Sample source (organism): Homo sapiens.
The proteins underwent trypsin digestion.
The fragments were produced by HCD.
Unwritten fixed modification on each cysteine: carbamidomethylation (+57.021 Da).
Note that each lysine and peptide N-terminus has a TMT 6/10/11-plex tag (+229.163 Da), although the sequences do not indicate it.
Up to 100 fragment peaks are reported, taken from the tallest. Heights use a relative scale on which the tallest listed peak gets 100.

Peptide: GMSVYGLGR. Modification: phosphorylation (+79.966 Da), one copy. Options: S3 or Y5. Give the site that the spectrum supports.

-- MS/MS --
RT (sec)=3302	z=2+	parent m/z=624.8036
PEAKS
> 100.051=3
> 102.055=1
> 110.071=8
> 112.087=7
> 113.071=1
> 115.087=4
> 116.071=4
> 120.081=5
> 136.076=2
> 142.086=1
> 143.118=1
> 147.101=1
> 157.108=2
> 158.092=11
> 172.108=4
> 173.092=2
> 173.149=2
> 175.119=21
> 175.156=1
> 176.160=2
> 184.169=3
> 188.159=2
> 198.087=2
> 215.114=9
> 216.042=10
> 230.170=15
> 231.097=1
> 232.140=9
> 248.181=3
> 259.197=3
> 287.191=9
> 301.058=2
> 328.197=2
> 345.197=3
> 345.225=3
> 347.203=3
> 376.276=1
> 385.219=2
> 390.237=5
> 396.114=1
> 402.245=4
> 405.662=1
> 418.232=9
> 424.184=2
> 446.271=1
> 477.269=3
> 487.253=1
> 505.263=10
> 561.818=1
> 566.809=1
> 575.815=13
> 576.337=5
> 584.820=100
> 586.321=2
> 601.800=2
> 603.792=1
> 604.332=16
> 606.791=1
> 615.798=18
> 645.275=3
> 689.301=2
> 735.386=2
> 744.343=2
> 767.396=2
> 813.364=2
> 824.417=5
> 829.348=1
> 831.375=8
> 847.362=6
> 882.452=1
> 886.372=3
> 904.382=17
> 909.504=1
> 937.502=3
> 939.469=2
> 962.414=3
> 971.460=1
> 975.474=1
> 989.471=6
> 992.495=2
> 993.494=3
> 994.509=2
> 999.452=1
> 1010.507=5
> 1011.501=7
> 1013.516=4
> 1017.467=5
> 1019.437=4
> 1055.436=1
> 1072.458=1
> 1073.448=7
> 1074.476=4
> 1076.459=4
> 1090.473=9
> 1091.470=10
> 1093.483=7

The ions b3 at 505.263, b4 at 604.332 and y5 at 645.275 fit Y5 and not S3. Modified at Y5: GMSVY[Phospho]GLGR.

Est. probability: 0.99
Assigned peaks:
175.12  y1
232.14  y2
345.23  y3
402.25  y4
645.28  y5
744.34  y6
831.38  y7
962.41  y8
287.19  b1
418.23  b2
505.26  b3
604.33  b4
847.36  b5
904.38  b6
1017.47  b7
157.11  y1-18
158.09  y1-17
215.11  y2-17
328.20  y3-17
385.22  y4-17
813.36  y7-18
487.25  b3-18
586.32  b4-18
829.35  b5-18
886.37  b6-18
999.45  b7-18
259.20  a1
390.24  a2
477.27  a3
576.34  a4
989.47  a7
575.82  precursor-98^2
615.80  precursor-18^2
301.06  Y[Phospho]G internal
112.09  imm. R-17
136.08  imm. Y
216.04  imm. Y(ph)
230.17  tag ion